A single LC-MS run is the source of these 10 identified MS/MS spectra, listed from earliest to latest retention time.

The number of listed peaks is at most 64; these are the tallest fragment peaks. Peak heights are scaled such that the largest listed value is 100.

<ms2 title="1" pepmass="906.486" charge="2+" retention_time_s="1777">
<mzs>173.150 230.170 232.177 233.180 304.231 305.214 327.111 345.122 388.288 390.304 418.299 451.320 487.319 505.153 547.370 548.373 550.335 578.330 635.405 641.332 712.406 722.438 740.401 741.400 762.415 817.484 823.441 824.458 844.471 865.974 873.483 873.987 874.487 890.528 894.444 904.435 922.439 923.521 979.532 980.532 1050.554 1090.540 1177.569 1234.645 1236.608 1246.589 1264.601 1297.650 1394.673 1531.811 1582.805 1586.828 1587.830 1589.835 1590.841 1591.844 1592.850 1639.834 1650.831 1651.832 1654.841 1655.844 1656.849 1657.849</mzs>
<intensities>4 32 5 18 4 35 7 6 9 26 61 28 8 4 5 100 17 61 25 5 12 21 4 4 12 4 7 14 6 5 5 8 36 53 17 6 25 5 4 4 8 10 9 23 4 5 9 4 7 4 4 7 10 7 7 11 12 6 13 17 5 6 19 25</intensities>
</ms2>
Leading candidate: [+304.2071]-LC[+57.0215]PSC[+57.0215]PASSPK[+304.2071] (99%)
Mods: a TMTpro tag on the N-terminus, carbamidomethylation on C2, carbamidomethylation on C5 and a TMTpro tag on K11; Monoisotopic mass: 1810.9567 Da; Bonds covered: 8 of 10; Protein: Insulin receptor substrate 2 (IRS2, Q9Y4H2); Residues: 612-622; Organism: Homo sapiens
Peak annotations: intact tag 305.214; internal C[+57.0215]PS-H2O 327.111; internal C[+57.0215]PS 345.122; a1 390.304; b1 418.299; y1 451.320; internal C[+57.0215]PSC[+57.0215] 505.153; y2 548.373; a2 550.335; b2 578.330; y3 635.405; y4 722.438; b4 762.415; y6 890.528; b5-H2O 904.435; b5 922.439; y7 1050.554; b7 1090.540; b8 1177.569; y9 1234.645; a9 1236.608; b9-H2O 1246.589; b9 1264.601; y10 1394.673

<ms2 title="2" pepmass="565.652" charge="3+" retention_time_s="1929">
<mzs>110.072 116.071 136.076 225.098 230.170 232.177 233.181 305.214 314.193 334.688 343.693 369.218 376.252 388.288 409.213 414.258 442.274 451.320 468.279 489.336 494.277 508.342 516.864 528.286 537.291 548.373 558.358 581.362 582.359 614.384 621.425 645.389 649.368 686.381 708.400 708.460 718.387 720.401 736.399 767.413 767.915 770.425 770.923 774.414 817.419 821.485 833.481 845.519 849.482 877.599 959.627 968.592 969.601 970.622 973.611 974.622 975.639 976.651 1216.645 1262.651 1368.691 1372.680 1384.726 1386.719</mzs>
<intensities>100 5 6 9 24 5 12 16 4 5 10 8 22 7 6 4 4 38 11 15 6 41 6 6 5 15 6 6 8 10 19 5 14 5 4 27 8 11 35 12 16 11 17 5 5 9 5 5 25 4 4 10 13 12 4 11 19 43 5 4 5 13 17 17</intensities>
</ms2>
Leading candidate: [+304.2071]-RFEIAC[+57.0215]YK[+304.2071] (90%)
Mods: a TMTpro tag on the N-terminus, carbamidomethylation on C6 and a TMTpro tag on K8; Monoisotopic mass: 1693.9471 Da; Bonds covered: 4 of 7; Protein: Ribosome maturation protein SBDS (SBDS, Q9Y3A5); Residues: 26-33; Organism: Homo sapiens
Peak annotations: immonium Y 136.076; intact tag 305.214; b3^2 369.218; y1 451.320; y2 614.384; b3-NH3 720.401; y3 774.414; b4-NH3 833.481; y7-H2O 1216.645

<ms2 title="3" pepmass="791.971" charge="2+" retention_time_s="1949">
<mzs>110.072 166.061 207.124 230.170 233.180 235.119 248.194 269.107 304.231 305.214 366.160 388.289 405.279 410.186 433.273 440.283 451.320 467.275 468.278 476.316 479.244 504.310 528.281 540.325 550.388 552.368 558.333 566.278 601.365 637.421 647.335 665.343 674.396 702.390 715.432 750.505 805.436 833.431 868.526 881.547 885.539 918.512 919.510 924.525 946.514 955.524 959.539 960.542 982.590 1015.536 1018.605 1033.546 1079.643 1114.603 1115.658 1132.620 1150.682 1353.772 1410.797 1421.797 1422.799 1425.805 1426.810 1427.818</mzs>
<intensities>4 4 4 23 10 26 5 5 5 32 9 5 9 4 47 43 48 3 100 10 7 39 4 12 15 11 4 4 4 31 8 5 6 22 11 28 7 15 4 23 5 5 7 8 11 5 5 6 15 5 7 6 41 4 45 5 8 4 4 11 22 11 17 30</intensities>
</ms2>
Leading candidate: [+304.2071]-YPHMLSVK[+304.2071] (99%)
Mods: a TMTpro tag on the N-terminus and a TMTpro tag on K8; Monoisotopic mass: 1581.9198 Da; Bonds covered: 7 of 7; Protein: U6 snRNA-associated Sm-like protein LSm2 (LSM2, Q9Y333); Residues: 51-58; Organism: Homo sapiens
Peak annotations: immonium H 110.072; internal PH-CO 207.124; internal PH 235.119; internal HM 269.107; intact tag 305.214; internal PHM 366.160; a1 440.283; y1 451.320; b1 468.278; internal PHML 479.244; y2 550.388; y7^2 558.333; internal PHMLS 566.278; y3 637.421; internal PHMLSV 665.343; a3 674.396; b3 702.390; y4 750.505; a4 805.436; b4 833.431; y5 881.547; b5 946.514; b6-H2O 1015.536; y6 1018.605; b6 1033.546; b7-H2O 1114.603; y7 1115.658; b7 1132.620

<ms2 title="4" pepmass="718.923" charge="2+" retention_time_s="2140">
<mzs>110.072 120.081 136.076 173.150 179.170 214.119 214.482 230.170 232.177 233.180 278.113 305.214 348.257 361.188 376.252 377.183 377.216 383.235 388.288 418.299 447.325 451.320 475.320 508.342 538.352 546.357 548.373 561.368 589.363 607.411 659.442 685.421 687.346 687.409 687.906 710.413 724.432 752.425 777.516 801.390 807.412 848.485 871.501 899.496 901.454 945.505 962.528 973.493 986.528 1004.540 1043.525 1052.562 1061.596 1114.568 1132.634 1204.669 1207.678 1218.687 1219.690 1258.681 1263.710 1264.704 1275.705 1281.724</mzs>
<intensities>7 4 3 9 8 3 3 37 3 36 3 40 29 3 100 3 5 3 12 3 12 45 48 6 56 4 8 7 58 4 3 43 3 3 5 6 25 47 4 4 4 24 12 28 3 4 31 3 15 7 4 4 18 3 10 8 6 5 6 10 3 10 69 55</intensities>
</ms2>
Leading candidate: [+304.2071]-AVNYFSK[+304.2071] (99%)
Mods: a TMTpro tag on the N-terminus and a TMTpro tag on K7; Monoisotopic mass: 1435.8320 Da; Bonds covered: 6 of 6; Protein: Clathrin heavy chain 1 (CLTC, Q00610); Residues: 1435-1441; Organism: Homo sapiens
Peak annotations: immonium F 120.081; immonium Y 136.076; internal VN 214.119; internal NY 278.113; intact tag 305.214; a1 348.257; b1 376.252; internal VNY 377.183; a2 447.325; y1 451.320; b2 475.320; y2 538.352; a3 561.368; b3 589.363; y3 685.421; precursor-NH3^2 710.413; a4 724.432; b4 752.425; y4 848.485; a5 871.501; b5 899.496; y5-NH3 945.505; y5 962.528; b6 986.528; y6 1061.596

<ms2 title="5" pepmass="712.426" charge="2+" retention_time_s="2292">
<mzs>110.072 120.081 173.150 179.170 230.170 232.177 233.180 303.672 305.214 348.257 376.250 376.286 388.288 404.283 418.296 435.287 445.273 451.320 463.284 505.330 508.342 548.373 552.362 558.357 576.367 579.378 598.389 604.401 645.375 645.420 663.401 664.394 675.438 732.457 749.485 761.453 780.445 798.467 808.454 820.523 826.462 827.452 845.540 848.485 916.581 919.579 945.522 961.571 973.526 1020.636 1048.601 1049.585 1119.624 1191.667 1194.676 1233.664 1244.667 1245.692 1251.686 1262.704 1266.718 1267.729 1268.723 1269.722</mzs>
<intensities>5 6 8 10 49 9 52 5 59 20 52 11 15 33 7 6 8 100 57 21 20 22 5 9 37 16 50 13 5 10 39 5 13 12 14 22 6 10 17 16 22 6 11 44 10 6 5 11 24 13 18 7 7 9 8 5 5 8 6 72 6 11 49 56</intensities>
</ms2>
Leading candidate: [+304.2071]-ASISYFK[+304.2071] (99%)
Mods: a TMTpro tag on the N-terminus and a TMTpro tag on K7; Monoisotopic mass: 1422.8368 Da; Bonds covered: 6 of 6; Protein: SWI/SNF-related matrix-associated actin-dependent regulator of chromatin subfamily A containing DEAD/H box 1 (SMARCAD1, Q9H4L7); Residues: 78-84; Organism: Homo sapiens
Peak annotations: immonium F 120.081; intact tag 305.214; a1 348.257; b1 376.250; a2 435.287; b2-H2O 445.273; y1 451.320; b2 463.284; a3 548.373; b3-H2O 558.357; b3 576.367; y2 598.389; b4 663.401; y3 761.453; a5 798.467; b5-H2O 808.454; b5 826.462; y4 848.485; y5 961.571; b6 973.526; y6 1048.601
Another precursor seems to contribute: [+304.2071]-VTVAGLAGK[+304.2071], charge 2, m/z 712.46; its peaks: b2 505.330; y2 508.342; y3 579.378; b3 604.401; b4 675.438; b5 732.457; y5 749.485; y6 820.523; b6 845.540; b7 916.581; y8 1020.636

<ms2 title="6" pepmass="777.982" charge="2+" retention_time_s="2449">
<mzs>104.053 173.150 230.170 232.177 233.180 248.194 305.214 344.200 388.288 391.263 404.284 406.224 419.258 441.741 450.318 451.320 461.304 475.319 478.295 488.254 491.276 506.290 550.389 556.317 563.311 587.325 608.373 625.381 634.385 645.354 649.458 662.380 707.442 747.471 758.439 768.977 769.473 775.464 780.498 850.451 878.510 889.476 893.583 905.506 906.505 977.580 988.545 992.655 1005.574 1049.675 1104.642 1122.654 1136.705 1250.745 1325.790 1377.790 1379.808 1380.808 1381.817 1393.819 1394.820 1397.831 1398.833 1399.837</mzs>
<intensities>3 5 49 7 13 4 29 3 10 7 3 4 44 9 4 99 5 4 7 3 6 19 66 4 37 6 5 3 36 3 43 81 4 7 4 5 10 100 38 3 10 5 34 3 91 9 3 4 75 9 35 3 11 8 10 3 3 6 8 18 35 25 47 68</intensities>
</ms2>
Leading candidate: [+304.2071]-NSGVLMVVK[+304.2071] (99%)
Mods: a TMTpro tag on the N-terminus and a TMTpro tag on K9; Monoisotopic mass: 1553.9460 Da; Bonds covered: 8 of 8; Protein: COX assembly mitochondrial protein homolog (CMC1, Q7Z7K0); Residues: 44-52; Organism: Homo sapiens
Peak annotations: immonium M 104.053; intact tag 305.214; internal VLM 344.200; a1 391.263; b1 419.258; y1 451.320; a2 478.295; b2 506.290; y2 550.389; b3 563.311; a4 634.385; b4-NH3 645.354; y3 649.458; b4 662.380; a5 747.471; b5-NH3 758.439; precursor-H2O^2 768.977; precursor-NH3^2 769.473; b5 775.464; y4 780.498; a6 878.510; b6-NH3 889.476; y5 893.583; b6 906.505; a7 977.580; b7-NH3 988.545; y6 992.655; b7 1005.574; y7 1049.675; b8 1104.642; y8 1136.705

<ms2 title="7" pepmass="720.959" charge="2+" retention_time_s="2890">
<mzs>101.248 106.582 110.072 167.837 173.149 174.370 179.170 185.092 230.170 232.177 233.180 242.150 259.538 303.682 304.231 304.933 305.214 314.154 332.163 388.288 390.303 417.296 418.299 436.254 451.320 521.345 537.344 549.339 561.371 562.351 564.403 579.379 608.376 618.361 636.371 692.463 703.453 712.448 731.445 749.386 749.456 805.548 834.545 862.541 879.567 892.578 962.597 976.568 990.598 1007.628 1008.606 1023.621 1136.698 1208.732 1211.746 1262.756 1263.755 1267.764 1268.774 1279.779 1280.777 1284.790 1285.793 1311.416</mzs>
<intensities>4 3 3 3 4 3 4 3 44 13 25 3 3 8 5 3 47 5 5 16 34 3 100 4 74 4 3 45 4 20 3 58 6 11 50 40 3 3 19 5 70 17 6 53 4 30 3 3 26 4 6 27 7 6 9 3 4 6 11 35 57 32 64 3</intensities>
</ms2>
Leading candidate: [+304.2071]-LMSLIQK[+304.2071] (99%)
Mods: a TMTpro tag on the N-terminus and a TMTpro tag on K7; Monoisotopic mass: 1439.9031 Da; Bonds covered: 6 of 6; Protein: Xaa-Pro aminopeptidase 3 (XPNPEP3, Q9NQH7); Residues: 79-85; Organism: Homo sapiens
Peak annotations: internal IQ 242.150; intact tag 305.214; internal MSL-H2O 314.154; internal MSL 332.163; a1 390.303; b1 418.299; y1 451.320; a2 521.345; b2 549.339; y2-H2O 561.371; y2-NH3 562.351; y2 579.379; a3 608.376; b3-H2O 618.361; b3 636.371; y3 692.463; precursor-NH3^2 712.448; b4-H2O 731.445; b4 749.456; y4 805.548; a5 834.545; b5 862.541; y5 892.578; a6 962.597; b6 990.598; y6 1023.621

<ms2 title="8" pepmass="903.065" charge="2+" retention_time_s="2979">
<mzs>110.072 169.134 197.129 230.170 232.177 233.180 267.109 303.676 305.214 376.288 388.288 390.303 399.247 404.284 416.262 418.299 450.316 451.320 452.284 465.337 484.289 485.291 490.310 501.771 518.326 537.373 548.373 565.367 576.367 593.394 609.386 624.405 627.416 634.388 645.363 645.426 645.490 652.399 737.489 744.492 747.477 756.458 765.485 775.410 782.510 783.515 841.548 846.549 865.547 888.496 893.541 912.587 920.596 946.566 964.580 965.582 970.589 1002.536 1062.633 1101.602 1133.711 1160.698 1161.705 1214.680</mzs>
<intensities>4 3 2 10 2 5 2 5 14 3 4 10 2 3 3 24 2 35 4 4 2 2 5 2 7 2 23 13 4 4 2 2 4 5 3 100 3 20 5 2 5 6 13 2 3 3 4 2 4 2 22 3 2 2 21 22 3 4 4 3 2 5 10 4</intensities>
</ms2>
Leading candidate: [+304.2071]-LFSLQAPVPPK[+304.2071] (99%)
Mods: a TMTpro tag on the N-terminus and a TMTpro tag on K11; Monoisotopic mass: 1804.1108 Da; Bonds covered: 10 of 10; Protein: Cytosolic endo-beta-N-acetylglucosaminidase (ENGASE, Q8NFI3); Residues: 482-492; Organism: Homo sapiens
Peak annotations: internal PV-CO 169.134; internal PV 197.129; intact tag 305.214; a1 390.303; b1 418.299; y1 451.320; a2 537.373; y2 548.373; b2 565.367; a3 624.405; y3-H2O 627.416; b3-H2O 634.388; y3 645.426; b3 652.399; a4 737.489; y4 744.492; b4-H2O 747.477; b4 765.485; y5 841.548; a5 865.547; b5 893.541; y6 912.587; b6-H2O 946.566; b6 964.580; b6 isotope 965.582; b8 1160.698

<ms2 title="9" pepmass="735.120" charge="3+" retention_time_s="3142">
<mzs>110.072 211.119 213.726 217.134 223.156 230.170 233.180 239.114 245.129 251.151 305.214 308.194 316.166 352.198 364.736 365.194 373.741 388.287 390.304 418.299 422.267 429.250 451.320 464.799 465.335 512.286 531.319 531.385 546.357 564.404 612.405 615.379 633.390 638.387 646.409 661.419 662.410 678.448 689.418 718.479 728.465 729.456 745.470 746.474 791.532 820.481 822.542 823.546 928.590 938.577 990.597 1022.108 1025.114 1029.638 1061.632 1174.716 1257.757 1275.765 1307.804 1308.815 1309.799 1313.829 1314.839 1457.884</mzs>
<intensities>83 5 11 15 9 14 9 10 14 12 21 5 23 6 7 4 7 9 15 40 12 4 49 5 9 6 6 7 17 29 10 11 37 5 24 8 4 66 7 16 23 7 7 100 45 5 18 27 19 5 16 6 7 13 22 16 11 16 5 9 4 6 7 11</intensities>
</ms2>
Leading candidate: [+304.2071]-LQSLPFALTHLNLK[+304.2071] (99%)
Mods: a TMTpro tag on the N-terminus and a TMTpro tag on K14; Monoisotopic mass: 2202.3386 Da; Bonds covered: 12 of 13; Protein: Protein scribble homolog (SCRIB, Q14160); Residues: 370-383; Organism: Homo sapiens
Peak annotations: immonium H 110.072; internal TH-CO 211.119; internal PF-CO 217.134; internal HL-CO 223.156; internal TH 239.114; internal PF 245.129; internal HL 251.151; intact tag 305.214; internal PFA 316.166; internal LTH 352.198; internal HLN 365.194; a1 390.304; b1 418.299; internal LPFA 429.250; y1 451.320; y5^2 464.799; b2 546.357; y2 564.404; b3-H2O 615.379; b3 633.390; y3-NH3 661.419; y3 678.448; a4 718.479; b4-H2O 728.465; b4 746.474; y4 791.532; b12^2 820.481; y5 928.590; b6 990.597; y6 1029.638; b7 1061.632; b8 1174.716; b9-H2O 1257.757; b9 1275.765; y10 1457.884

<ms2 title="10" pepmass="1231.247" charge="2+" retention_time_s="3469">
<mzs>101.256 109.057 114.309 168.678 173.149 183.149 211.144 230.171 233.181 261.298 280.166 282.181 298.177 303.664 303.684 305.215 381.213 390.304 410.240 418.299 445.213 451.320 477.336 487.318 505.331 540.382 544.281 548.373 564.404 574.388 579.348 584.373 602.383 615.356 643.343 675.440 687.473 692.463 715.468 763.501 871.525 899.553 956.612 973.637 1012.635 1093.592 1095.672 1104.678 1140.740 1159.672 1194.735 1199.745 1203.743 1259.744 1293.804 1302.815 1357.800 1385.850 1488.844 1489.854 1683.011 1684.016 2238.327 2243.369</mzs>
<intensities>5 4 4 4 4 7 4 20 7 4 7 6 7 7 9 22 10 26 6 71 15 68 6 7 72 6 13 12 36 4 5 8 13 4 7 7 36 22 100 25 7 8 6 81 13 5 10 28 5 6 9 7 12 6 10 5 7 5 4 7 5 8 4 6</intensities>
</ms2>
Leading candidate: [+304.2071]-LSPLPSLM[+15.9949]VVMPLAQIK[+304.2071] (99%)
Mods: a TMTpro tag on the N-terminus, oxidation on M8 and a TMTpro tag on K17; Monoisotopic mass: 2460.4709 Da; Bonds covered: 14 of 16; Protein: BCAS3 microtubule associated cell migration factor (BCAS3, Q9H6U6); Residues: 517-533; Organism: Homo sapiens
Peak annotations: internal PL-CO 183.149; internal PL 211.144; internal SPL-H2O 280.166; internal PLA 282.181; internal SPL 298.177; intact tag 305.215; a1 390.304; internal PLAQ 410.240; b1 418.299; internal PSLM[+15.9949] 445.213; y1 451.320; a2 477.336; b2-H2O 487.318; b2 505.331; internal PSLM[+15.9949]V 544.281; y2 564.404; a3 574.388; b3-H2O 584.373; b3 602.383; y3-NH3 675.440; a4 687.473; y3 692.463; b4 715.468; y4 763.501; b6 899.553; y6-NH3 956.612; y6 973.637; b7 1012.635; b8-CH4SO 1095.672; y7 1104.678; b8 1159.672; b9-CH4SO 1194.735; y8 1203.743; b10-CH4SO 1293.804; y9 1302.815; b10 1357.800; y10-CH4SO 1385.850; b11 1488.844; b11 isotope 1489.854; y13-CH4SO 1683.011; y13-CH4SO isotope 1684.016

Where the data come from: Origin (species): Homo sapiens. Sample conditions: material: cells; health: childhood B cell precursor acute lymphoblastic leukemia; extract: soluble protein after heat treatment; fraction: 56. For digestion, trypsin was used. The measurements used Q Exactive HF as the mass spectrometer and HCD for fragmentation.